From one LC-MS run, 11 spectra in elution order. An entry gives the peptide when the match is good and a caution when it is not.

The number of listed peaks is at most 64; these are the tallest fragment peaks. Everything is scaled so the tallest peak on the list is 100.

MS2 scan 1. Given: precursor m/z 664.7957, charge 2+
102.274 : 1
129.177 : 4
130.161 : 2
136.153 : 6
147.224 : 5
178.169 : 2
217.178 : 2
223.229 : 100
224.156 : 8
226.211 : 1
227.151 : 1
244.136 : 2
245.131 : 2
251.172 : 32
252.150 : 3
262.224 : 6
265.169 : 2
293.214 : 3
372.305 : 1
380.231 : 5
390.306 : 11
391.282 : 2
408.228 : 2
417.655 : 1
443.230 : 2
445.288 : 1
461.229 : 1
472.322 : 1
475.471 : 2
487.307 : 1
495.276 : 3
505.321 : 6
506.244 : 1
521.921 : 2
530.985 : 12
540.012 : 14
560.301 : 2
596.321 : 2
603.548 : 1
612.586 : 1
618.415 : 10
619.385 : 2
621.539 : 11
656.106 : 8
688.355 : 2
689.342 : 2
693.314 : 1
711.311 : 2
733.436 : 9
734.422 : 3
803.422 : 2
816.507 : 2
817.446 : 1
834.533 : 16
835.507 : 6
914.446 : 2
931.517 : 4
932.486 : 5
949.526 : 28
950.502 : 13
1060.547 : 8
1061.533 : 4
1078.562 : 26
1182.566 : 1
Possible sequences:
  SYEDTDLDKDK (60%)
Ion assignments: no assignments

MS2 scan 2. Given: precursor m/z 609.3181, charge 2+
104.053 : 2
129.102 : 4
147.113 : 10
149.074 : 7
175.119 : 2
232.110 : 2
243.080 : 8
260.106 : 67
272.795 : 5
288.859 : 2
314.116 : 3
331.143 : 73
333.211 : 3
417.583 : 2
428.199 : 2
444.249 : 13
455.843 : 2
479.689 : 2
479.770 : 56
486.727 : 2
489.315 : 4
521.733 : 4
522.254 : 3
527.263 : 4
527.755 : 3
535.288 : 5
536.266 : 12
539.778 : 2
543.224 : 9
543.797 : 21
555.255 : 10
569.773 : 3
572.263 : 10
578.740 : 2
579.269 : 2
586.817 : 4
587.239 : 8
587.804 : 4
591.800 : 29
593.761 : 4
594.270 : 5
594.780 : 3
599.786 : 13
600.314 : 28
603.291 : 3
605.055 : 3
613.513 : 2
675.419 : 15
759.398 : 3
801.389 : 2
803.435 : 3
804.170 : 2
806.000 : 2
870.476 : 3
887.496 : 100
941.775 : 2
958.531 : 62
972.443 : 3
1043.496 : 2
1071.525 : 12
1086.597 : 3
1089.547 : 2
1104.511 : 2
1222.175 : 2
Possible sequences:
  MQAPDSVRSVK (99%)
Precursor error: -1.4 ppm
Ion assignments: immonium M (104.053) | y1-H2O (129.102) | y1 (147.113) | a2 (232.110) | b2-NH3 (243.080) | b2 (260.106) | b3-NH3 (314.116) | b3 (331.143) | y3 (333.211) | b4 (428.199) | y8^2+ (444.249) | y9^2+ (479.770) | b9^2+ (486.727) | y4 (489.315) | b10-H2O^2+ (527.263) | b10-NH3^2+ (527.755) | y10-NH3^2+ (535.288) | b10^2+ (536.266) | b5 (543.224) | y10^2+ (543.797) | precursor-H2O^2+ (600.314) | y6 (675.419) | y8-NH3 (870.476) | y8 (887.496) | y9 (958.531) | b9 (972.443) | b10 (1071.525) | y10 (1086.597)

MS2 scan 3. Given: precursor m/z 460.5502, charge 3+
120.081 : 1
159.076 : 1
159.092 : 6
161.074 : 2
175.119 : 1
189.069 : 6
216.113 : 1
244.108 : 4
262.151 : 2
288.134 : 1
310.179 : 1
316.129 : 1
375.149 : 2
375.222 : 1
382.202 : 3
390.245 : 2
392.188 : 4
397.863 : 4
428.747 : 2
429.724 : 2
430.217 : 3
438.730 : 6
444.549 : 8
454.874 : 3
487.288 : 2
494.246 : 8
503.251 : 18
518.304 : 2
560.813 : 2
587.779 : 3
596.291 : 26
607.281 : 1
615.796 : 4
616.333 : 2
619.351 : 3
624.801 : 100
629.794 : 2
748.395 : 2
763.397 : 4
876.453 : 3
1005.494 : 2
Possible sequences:
  MGWEQETQKSR (99%)
Precursor error: -0.9 ppm
Ion assignments: immonium W (159.092) | a2 (161.074) | y1 (175.119) | b2 (189.069) | int GW-CO (216.113) | int GW (244.108) | y2 (262.151) | int WE-CO (288.134) | y5^2+ (310.179) | int WE (316.129) | b3 (375.149) | y3 (390.245) | y9^3+ (397.863) | y7-H2O^2+ (429.724) | y7-NH3^2+ (430.217) | y7^2+ (438.730) | precursor-NH3^3+ (454.874) | y8-H2O^2+ (494.246) | y8^2+ (503.251) | y4 (518.304) | y9-NH3^2+ (587.779) | y9^2+ (596.291) | y10-H2O^2+ (615.796) | y5 (619.351) | y10^2+ (624.801) | y6 (748.395) | y7 (876.453) | y8 (1005.494)

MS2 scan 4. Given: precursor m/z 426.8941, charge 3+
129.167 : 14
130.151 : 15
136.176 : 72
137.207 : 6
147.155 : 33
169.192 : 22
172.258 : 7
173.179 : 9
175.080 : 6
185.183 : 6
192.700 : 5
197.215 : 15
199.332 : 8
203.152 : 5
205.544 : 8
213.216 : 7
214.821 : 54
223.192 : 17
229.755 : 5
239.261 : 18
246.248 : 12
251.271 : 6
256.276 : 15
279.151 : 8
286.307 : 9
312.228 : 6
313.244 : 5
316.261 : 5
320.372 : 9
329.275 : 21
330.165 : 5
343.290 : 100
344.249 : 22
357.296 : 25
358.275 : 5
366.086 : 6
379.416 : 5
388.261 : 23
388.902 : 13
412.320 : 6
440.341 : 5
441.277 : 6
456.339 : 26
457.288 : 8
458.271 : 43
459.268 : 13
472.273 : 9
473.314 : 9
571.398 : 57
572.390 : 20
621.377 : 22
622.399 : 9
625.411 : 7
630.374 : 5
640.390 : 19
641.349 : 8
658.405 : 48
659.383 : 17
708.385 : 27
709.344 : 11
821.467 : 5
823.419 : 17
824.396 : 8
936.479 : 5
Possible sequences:
  VRTVDSYDPVK (60%)
Ion assignments: no assignments

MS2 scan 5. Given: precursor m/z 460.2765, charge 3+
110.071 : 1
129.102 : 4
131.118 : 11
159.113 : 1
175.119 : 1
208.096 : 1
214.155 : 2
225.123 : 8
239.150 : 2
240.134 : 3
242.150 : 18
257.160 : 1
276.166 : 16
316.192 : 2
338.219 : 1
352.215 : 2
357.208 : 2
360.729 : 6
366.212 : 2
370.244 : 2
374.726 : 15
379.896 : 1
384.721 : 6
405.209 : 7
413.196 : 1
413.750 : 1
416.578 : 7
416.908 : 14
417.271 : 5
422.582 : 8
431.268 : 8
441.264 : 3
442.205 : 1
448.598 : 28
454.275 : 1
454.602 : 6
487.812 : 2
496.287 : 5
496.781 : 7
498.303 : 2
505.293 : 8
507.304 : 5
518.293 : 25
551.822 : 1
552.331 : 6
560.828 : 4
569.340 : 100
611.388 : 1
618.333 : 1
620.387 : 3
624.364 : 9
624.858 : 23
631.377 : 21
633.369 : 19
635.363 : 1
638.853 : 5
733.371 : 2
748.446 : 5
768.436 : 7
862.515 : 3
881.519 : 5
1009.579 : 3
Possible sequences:
  LQKQIHILETR (99%)
Precursor error: -1.1 ppm
Ion assignments: immonium H (110.071) | y1 (175.119) | a2 (214.155) | b2-NH3 (225.123) | b2 (242.150) | int QK (257.160) | y2 (276.166) | y5^2+ (316.192) | b6-NH3^2+ (366.212) | b3 (370.244) | b6^2+ (374.726) | y9^3+ (379.896) | y6^2+ (384.721) | y3 (405.209) | y10^3+ (422.582) | b7^2+ (431.268) | y7^2+ (441.264) | precursor-H2O^3+ (454.275) | precursor-NH3^3+ (454.602) | b8^2+ (487.812) | y8-H2O^2+ (496.287) | y8-NH3^2+ (496.781) | b4 (498.303) | y8^2+ (505.293) | int KQIH (507.304) | y4 (518.293) | b9^2+ (552.331) | y9-NH3^2+ (560.828) | y9^2+ (569.340) | b5 (611.388) | y10-H2O^2+ (624.364) | y10-NH3^2+ (624.858) | y5 (631.377) | y10^2+ (633.369) | b6 (748.446) | y6 (768.436) | y7 (881.519) | y8 (1009.579)

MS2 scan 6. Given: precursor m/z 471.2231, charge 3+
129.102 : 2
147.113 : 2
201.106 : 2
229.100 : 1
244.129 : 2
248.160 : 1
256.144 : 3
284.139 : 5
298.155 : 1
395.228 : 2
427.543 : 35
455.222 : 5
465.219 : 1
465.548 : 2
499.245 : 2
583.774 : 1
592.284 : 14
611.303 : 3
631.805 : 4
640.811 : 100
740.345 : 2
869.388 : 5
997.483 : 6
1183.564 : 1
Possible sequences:
  MPWKEESEFTK (99%)
Precursor error: -1.0 ppm
Ion assignments: y1-H2O (129.102) | y1 (147.113) | a2 (201.106) | b2 (229.100) | y2 (248.160) | int PW-CO (256.144) | int PW (284.139) | y3 (395.228) | y10^3+ (427.543) | precursor-H2O^3+ (465.219) | precursor-NH3^3+ (465.548) | y8^2+ (499.245) | y9-NH3^2+ (583.774) | y9^2+ (592.284) | y5 (611.303) | y10-H2O^2+ (631.805) | y10^2+ (640.811) | y6 (740.345) | y7 (869.388) | y8 (997.483) | y9 (1183.564)

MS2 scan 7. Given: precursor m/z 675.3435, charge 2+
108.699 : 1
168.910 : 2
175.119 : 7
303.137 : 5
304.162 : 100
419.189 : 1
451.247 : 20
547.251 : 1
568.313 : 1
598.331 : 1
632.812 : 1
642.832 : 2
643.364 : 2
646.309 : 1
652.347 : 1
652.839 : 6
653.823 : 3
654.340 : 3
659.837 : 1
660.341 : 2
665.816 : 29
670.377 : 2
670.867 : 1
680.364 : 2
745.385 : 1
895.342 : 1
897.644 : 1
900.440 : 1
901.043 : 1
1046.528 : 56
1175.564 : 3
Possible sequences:
  SFVDRVVQDER (99%)
Precursor error: -0.8 ppm
Ion assignments: y1 (175.119) | y2 (304.162) | y3 (419.189) | y7^2+ (451.247) | y4 (547.251) | y6 (745.385) | b9 (1046.528) | b10 (1175.564)

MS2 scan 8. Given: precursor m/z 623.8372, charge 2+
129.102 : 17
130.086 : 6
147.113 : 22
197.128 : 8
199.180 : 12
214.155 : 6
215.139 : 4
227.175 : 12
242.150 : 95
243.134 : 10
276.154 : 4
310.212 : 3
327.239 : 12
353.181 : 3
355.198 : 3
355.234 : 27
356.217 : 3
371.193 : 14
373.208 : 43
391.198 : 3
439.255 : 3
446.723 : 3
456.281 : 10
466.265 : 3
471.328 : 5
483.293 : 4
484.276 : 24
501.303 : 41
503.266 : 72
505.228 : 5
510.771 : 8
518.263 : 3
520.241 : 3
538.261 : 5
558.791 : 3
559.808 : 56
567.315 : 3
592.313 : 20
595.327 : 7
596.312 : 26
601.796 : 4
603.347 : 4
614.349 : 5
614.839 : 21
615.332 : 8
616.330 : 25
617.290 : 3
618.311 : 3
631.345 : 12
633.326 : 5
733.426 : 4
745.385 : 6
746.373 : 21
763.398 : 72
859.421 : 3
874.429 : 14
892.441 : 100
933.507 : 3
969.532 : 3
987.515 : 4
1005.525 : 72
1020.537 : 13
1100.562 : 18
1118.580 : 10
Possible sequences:
  GAILEFDKPEK (99%)
Precursor error: -0.5 ppm
Ion assignments: y1-H2O (129.102) | y1-NH3 (130.086) | y1 (147.113) | a3 (214.155) | int LE-CO (215.139) | b3 (242.150) | int LE (243.134) | y2 (276.154) | a4 (327.239) | y3-H2O (355.198) | b4 (355.234) | int ILE (356.217) | y3 (373.208) | int FDK (391.198) | y7^2+ (446.723) | a5 (456.281) | b5-H2O (466.265) | y4-H2O (483.293) | b5 (484.276) | y4 (501.303) | y8^2+ (503.266) | int LEFD (505.228) | int EFDK (520.241) | y9^2+ (559.808) | y10^2+ (595.327) | a6 (603.347) | y5 (616.330) | b6 (631.345) | y6-H2O (745.385) | b7 (746.373) | y6 (763.398) | y7-H2O (874.429) | y7 (892.441) | y8-H2O (987.515) | y8 (1005.525) | b10 (1100.562)
Likely also present: ILSAEFDPKVK (2+, m/z 623.86): b2 (227.175) | y4 (471.328) | y6 (733.426) | y8 (933.507) | y9 (1020.537)

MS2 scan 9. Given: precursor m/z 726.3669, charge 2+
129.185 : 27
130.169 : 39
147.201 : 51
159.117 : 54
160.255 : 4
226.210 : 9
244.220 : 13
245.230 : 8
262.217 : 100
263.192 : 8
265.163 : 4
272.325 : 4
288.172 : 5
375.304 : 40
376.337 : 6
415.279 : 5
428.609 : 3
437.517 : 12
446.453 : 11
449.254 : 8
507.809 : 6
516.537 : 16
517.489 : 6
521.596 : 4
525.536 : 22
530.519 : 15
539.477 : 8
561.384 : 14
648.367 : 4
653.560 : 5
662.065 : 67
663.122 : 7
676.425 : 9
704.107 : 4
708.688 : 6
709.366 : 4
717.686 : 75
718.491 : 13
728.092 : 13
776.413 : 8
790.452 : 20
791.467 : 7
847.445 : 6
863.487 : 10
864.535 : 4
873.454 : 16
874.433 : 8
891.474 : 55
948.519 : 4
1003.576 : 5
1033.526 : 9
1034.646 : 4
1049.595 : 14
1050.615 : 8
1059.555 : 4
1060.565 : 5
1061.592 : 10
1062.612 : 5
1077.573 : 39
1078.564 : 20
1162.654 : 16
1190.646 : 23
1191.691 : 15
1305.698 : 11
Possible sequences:
  EYRNLNTWIDK (60%)
Ion assignments: no assignments

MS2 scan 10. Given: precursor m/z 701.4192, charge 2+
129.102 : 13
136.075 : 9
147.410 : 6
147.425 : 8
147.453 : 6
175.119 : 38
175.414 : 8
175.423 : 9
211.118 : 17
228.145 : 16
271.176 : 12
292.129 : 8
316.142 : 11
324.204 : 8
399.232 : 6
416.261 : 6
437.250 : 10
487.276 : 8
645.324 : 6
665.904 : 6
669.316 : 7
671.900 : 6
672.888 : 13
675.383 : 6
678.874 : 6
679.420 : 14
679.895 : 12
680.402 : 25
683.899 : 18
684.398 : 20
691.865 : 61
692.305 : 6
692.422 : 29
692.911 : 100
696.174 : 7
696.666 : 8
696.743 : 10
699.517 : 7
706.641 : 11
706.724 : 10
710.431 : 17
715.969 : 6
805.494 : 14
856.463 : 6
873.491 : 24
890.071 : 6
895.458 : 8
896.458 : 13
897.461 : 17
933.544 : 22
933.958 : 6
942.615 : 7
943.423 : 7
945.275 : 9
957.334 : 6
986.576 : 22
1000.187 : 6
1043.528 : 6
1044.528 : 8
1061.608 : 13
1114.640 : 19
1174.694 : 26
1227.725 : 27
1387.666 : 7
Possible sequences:
  ARLQQLYLQLR (99%)
Precursor error: -1.0 ppm
Ion assignments: immonium Y (136.075) | y1 (175.119) | b2-NH3 (211.118) | b2 (228.145) | y2-NH3 (271.176) | b3-NH3 (324.204) | y3-NH3 (399.232) | y3 (416.261) | b7^2+ (437.250) | y10^2+ (665.904) | y5-NH3 (675.383) | precursor-NH3^2+ (692.911) | b6 (710.431) | y6 (805.494) | b7-NH3 (856.463) | b7 (873.491) | y7 (933.544) | b8 (986.576) | y8 (1061.608) | b9 (1114.640) | y9 (1174.694) | b10 (1227.725)

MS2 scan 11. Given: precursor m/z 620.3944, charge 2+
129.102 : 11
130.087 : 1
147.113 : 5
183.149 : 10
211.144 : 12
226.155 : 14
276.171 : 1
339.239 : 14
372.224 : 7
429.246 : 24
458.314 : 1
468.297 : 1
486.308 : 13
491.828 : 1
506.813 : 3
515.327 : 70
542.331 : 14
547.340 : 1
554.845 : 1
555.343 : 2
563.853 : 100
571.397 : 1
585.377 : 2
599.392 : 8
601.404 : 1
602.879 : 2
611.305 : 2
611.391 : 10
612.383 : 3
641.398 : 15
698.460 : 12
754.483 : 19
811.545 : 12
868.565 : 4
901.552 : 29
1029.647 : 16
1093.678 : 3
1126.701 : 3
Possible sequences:
  LPKFLVIGPQK (99%)
Precursor error: -0.7 ppm
Ion assignments: y1-H2O (129.102) | y1-NH3 (130.087) | y1 (147.113) | a2 (183.149) | b2 (211.144) | int PK (226.155) | int KF (276.171) | b3 (339.239) | y3 (372.224) | y4 (429.246) | a4 (458.314) | b4-H2O (468.297) | b4 (486.308) | y9-NH3^2+ (506.813) | y9^2+ (515.327) | y5 (542.331) | b10^2+ (547.340) | y10-NH3^2+ (555.343) | y10^2+ (563.853) | a5 (571.397) | int PKFLV (585.377) | b5 (599.392) | precursor-H2O^2+ (611.391) | y6 (641.398) | b6 (698.460) | y7 (754.483) | b7 (811.545) | b8 (868.565) | y8 (901.552) | y9 (1029.647) | b10 (1093.678) | y10 (1126.701)

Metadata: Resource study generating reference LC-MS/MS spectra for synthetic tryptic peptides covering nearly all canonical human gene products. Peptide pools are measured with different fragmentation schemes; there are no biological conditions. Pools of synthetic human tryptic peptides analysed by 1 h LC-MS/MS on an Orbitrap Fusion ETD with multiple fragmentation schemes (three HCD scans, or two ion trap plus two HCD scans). Sample conditions: run type: standard. Fragmentation was done with HCD. The sample consists of synthetic peptides.